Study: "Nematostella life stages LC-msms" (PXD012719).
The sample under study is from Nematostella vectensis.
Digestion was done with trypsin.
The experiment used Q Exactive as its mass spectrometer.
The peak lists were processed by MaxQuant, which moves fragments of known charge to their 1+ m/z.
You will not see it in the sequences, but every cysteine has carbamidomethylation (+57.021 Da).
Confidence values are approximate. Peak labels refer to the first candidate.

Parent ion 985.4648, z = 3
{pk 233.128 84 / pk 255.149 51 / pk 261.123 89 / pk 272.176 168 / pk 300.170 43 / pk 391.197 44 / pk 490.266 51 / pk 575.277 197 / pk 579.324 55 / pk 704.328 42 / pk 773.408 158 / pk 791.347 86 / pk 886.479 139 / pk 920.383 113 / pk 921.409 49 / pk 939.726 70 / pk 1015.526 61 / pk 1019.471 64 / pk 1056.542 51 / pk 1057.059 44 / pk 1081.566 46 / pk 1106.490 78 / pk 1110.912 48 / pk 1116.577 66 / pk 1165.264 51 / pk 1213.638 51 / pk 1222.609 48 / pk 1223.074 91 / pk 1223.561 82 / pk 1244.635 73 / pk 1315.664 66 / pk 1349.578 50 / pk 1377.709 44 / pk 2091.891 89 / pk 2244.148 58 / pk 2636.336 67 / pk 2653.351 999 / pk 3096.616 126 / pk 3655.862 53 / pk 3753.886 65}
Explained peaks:
575.277 → y(5)
704.328 → y(6) +E
791.347 → y(7) +S
920.383 → y(8) +E
1019.471 → y(9) +V
1106.490 → y(10) +S
1349.578 → y(12) +DQ
2091.891 → y(19)
391.197 → b(3) +IYN
490.266 → b(4) +V
Assignment: IYNVLLFPDGGWMVDQSVESEPDTSR
Conf.: fairly high
Mods: none | Elemental formula: C131H196N32O44S | Theoretical neutral mass: 2953.3804 Da | Backbone bonds with an ion: 10 of 25 | From protein: Nuclear pore complex protein (NEMVEDRAFT_v1g160160, A7RLJ0) | Protein positions: 578-603 | Precursor neutral mass: 2953.373 Da